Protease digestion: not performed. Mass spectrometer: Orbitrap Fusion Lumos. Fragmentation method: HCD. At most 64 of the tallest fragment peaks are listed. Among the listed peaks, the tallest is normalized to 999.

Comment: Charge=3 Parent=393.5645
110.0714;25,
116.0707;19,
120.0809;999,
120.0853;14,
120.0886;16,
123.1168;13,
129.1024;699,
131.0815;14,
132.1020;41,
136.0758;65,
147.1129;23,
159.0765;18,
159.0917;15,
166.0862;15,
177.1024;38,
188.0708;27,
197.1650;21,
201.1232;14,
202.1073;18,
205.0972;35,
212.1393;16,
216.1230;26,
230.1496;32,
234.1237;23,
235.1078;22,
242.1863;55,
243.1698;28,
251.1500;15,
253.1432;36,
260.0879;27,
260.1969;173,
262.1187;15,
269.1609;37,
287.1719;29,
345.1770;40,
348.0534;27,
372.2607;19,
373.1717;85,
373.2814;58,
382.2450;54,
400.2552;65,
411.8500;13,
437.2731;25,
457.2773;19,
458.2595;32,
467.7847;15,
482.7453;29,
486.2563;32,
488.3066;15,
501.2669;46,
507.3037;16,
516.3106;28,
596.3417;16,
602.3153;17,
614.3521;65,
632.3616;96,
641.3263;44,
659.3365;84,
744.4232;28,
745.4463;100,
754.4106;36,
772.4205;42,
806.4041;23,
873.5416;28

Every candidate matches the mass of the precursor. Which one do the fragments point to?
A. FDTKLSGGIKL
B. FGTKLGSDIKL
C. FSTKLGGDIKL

Option B. Match counts for b and y ions: 5 for A, 11 for B and 7 for C.

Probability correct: 0.99
Ion assignments:
imm F	120.0809
y(2)	260.1969
y(7)	745.4463
y(6)	632.3616
internal LGSD	373.1717
internal GTKL	400.2552
y(6)-H2O	614.3521
y(3)	373.2814
y(2)-H2O	242.1863
y(1)	132.1020
a(2)	177.1024
internal GTK-H2O	269.1609
b(2)	205.0972
internal TK	230.1496
internal GTK	287.1719
y(8)	873.5416
y(10)²⁺	516.3106
y(2)-NH3	243.1698
internal GSD	260.0879
y(8)²⁺	437.2731
b(8)	806.4041
internal GT	159.0765
y(10)-H2O²⁺	507.3037
internal TK-H2O	212.1393
y(4)	488.3066
internal GT-CO	131.0815